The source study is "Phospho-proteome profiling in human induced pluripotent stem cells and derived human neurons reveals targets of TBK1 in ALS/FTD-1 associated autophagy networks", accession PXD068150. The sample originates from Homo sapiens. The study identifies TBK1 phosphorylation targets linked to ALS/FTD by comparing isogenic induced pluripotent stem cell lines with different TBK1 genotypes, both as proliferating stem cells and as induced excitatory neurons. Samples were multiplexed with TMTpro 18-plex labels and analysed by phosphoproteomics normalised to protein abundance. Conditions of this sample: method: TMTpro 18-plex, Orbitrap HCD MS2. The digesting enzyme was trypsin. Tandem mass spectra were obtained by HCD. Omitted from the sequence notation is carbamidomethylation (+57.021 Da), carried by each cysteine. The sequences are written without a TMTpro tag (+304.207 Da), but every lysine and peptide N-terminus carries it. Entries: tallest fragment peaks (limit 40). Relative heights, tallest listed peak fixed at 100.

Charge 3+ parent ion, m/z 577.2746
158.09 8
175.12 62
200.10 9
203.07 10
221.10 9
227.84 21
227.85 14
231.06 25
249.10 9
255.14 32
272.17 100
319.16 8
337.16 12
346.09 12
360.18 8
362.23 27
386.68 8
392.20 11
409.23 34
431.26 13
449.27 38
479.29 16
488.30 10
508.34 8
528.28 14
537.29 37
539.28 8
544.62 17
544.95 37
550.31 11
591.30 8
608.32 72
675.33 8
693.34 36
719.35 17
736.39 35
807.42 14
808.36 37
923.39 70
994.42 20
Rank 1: GSEDDDAQAQHPR
Match confidence: 0.99
PTMs: only the fixed ones
Formula: C63[13C]7H109N21[15N]2O28
Monoisotopic mass: 1728.7988 Da
Precursor mass error: +1.8 ppm
Explained intensity: 81%
Backbone bonds with an ion: 11 of 12
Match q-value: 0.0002
Taxon: Homo sapiens
Neutral mass: 1728.802 Da
Order not fixed by the main ion series: E3-D4
Fragment ions:
m/z 158.09: y1-NH3
m/z 175.12: y1
m/z 200.10: internal-AQ
m/z 203.07: internal-DD-CO
m/z 231.06: internal-DD
m/z 255.14: y2-NH3
m/z 272.17: y2
m/z 337.16: internal-AQH
m/z 346.09: internal-DDD
m/z 360.18: y6-NH3^2
m/z 362.23: b1
m/z 392.20: y3-NH3
m/z 409.23: y3
m/z 431.26: b2-H2O
m/z 449.27: b2
m/z 537.29: y4
m/z 550.31: a3
m/z 591.30: y5-NH3
m/z 608.32: y5
m/z 675.33: b4-H2O
m/z 693.34: b4
m/z 719.35: y6-NH3
m/z 736.39: y6
m/z 807.42: y7
m/z 808.36: b5
m/z 923.39: b6
m/z 994.42: b7